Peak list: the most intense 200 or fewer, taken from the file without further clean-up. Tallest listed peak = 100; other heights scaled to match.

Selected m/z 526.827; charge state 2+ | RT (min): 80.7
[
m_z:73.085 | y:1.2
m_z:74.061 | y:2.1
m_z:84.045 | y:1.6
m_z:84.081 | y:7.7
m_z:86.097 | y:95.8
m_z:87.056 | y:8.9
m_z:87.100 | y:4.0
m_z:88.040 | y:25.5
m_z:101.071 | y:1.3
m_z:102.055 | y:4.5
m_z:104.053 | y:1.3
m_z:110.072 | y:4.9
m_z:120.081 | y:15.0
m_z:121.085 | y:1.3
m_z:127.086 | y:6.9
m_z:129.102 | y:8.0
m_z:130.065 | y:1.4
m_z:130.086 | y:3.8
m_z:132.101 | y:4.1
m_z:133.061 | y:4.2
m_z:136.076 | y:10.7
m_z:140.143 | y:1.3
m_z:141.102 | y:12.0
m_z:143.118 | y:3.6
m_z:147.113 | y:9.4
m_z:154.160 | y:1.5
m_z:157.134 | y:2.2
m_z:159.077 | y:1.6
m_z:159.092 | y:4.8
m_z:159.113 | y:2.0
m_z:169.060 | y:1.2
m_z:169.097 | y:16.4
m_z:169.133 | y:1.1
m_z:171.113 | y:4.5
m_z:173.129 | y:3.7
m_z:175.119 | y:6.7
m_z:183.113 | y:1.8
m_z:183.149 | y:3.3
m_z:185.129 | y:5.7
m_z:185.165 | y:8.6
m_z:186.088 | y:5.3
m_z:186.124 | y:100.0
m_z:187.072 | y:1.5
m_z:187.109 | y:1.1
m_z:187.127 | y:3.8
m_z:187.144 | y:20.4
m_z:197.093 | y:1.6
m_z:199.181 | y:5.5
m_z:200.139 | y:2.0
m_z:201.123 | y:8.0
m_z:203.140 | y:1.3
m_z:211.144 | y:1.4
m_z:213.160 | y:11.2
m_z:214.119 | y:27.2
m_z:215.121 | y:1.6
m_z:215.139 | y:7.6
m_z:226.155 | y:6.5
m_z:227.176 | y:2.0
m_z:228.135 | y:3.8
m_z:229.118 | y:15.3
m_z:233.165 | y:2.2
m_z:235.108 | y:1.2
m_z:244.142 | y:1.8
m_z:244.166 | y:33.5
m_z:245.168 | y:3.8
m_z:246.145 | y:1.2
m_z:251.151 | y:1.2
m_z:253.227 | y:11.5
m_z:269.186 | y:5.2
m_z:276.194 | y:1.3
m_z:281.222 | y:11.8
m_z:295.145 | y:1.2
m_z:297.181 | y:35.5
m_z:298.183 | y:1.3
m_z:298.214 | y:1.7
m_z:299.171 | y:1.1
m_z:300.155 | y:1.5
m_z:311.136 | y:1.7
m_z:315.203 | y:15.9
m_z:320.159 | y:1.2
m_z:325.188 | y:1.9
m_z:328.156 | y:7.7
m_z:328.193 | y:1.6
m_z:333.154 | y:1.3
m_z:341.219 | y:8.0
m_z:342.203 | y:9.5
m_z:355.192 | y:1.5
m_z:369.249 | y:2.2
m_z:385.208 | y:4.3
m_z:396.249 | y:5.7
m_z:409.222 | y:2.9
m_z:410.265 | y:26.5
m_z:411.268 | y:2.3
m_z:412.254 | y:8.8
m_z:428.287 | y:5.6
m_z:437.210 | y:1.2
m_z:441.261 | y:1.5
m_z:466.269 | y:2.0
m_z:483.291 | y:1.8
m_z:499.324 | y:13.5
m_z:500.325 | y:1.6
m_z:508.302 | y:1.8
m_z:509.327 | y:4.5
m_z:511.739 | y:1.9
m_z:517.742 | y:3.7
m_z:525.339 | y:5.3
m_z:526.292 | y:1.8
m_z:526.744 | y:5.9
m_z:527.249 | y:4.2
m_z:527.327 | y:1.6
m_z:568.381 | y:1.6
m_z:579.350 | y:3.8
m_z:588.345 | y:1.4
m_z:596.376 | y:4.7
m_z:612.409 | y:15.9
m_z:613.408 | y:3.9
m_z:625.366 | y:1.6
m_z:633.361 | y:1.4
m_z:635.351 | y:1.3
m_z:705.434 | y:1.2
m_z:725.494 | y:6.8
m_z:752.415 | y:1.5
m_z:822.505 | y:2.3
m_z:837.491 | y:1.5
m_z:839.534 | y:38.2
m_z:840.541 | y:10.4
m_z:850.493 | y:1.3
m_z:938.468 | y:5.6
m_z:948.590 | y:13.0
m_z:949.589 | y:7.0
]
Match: NVNLLALAPK (99%)
Molecular formula: C48H85N13O13
Calculated monoisotopic mass: 1051.6390 Da
Share of listed intensity explained: 54%
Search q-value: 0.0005
Order taken from the database: N1-V2
Matched peaks: 186.124 a2, 86.097 imm L/I, 839.534 y8, 244.166 y2, 214.119 b2, 169.097 internal-AP, 315.203 y3, 612.409 y6, 499.324 y5, 141.102 internal-AP-28, 840.541 y8+i, 147.113 y1, 87.056 a1, 412.254 internal-NLLA, 129.102 y1-18, 341.219 internal-NLL, 84.081 imm K-17, 725.494 y7, 226.155 y2-18, 185.129 internal-LA, 428.287 y4, 199.181 internal-LL-28, 87.100 imm L/I+i, 613.408 y6+i, 245.168 y2+i, 228.135 internal-NL, 187.127 a2+i, 130.086 y1-17, 822.505 y8-17, 157.134 internal-LA-28, 369.249 internal-LALA, 200.139 internal-NL-28, 227.176 internal-LL, 311.136 b3-17, 298.214 internal-LLA, 215.121 b2+i, 500.325 y5+i, 197.093 b2-17, 625.366 b6

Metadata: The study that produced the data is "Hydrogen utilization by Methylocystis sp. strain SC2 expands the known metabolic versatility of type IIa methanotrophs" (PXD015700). This one is from Methylocystis hydrogenophila. The protease used was trypsin. Tandem mass spectra were obtained on Q Exactive.